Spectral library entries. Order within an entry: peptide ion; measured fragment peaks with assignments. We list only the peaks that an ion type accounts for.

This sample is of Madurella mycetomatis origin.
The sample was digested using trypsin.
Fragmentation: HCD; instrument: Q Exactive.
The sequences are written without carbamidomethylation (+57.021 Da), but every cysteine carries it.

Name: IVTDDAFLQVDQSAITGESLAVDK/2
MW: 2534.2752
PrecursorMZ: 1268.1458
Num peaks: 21
147.113 131 y1+
185.165 286 a2+
213.159 459 b2+
231.061 158 int. DD
261.160 186 int. FL
262.140 695 y2+
272.158 232 int. SAI
302.097 372 int. DDA
332.109 475 int. TDD
334.141 399 int. DAF
361.210 259 y3+
403.147 586 int. TDDA
432.248 497 y4+
615.299 414 b6+
632.358 694 y6+
761.398 245 y7+
762.365 263 b7+
818.422 507 y8+
919.467 999 y9+
1103.585 249 y11+
1433.710 370 y14+
Confidence: 99%

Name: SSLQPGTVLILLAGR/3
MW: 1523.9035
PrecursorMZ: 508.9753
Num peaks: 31
147.076 51 a2+
155.081 90 int. PG
157.061 30 b2-H2O+
158.092 157 y1-NH3+
173.128 45 int. SL-CO
175.071 58 b2+
175.119 303 y1+
185.129 52 int. LA
199.181 223 int. LI-CO
201.123 44 int. SL
215.114 115 y2-NH3+
227.175 220 int. LI
232.140 78 y2+
238.118 168 int. PGT-H2O
242.149 172 int. LQ
256.129 118 int. PGT
270.144 155 b3-H2O+
286.151 122 y3-NH3+
288.156 54 b3+
303.177 301 y3+
355.197 113 int. PGTV
399.235 56 y4-NH3+
416.212 58 b4+
416.262 626 y4+
468.281 124 int. PGTVL
529.346 999 y5+
642.429 597 y6+
752.393 98 b8-H2O+
755.515 209 y7+
770.401 87 b8+
1012.663 56 y10+
Confidence: 99%

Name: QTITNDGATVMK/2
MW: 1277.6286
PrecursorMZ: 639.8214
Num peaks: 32
147.113 460 y1+
173.129 101 int. TV-CO
187.144 210 int. TI-CO
197.128 104 int. TI-H2O
201.123 219 int. TV
202.118 241 a2+
212.103 937 b2-H2O+
213.088 213 b2-NH3+
215.139 109 int. TI
216.098 96 int. TN
230.113 446 b2+
260.143 146 y2-H2O+
278.153 999 y2+
287.098 109 int. NDG
311.171 220 int. ITN-H2O
325.188 213 b3-H2O+
329.181 90 int. ITN
331.125 133 int. TND
345.140 166 int. DGAT
358.137 133 int. NDGA
377.221 293 y3+
427.221 171 b4-NH3+
478.273 354 y4+
606.329 429 y6+
655.305 293 b6-H2O+
712.327 247 b7-H2O+
721.354 459 y7+
783.368 267 b8-H2O+
835.401 245 y8+
884.408 270 b9-H2O+
936.448 557 y9+
1049.524 182 y10+
Confidence: 99%

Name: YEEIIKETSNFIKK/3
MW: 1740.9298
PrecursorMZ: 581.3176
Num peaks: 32
147.113 226 y1+
213.087 62 int. ET-H2O
215.139 415 int. EI-CO
225.122 74 int. EI-H2O
231.097 113 int. ET
240.134 90 int. KE-H2O
241.082 115 int. EE-H2O
242.186 219 int. IK
243.134 228 int. EI
257.196 82 y2-H2O+
258.146 55 int. KE
258.180 59 y2-NH3+
259.092 336 int. EE
262.119 61 int. NF
265.118 999 a2+
275.208 336 y2+
293.114 479 b2+
349.151 102 int. SNF
354.167 59 int. EEI-H2O
372.177 131 int. EEI
388.292 78 y3+
422.154 178 b3+
450.199 104 int. TSNF
535.233 58 b4+
535.360 86 y4+
547.813 150 y9++
736.437 89 y6+
837.479 258 y7+
948.521 177 y8-H2O+
966.528 310 y8+
1094.620 224 y9+
1207.697 113 y10+
Confidence: 99%

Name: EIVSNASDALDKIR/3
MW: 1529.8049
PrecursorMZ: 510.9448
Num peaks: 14
175.119 655 y1+
200.139 222 y3-NH3++
215.139 999 a2+
243.133 185 b2+
274.102 320 int. ASD
300.156 154 int. DAL
416.298 591 y3+
531.328 429 y4+
586.317 686 y11-H2O++
644.409 421 y5+
715.442 524 y6+
830.467 360 y7+
917.509 684 y8+
988.548 188 y9+
Confidence: 90%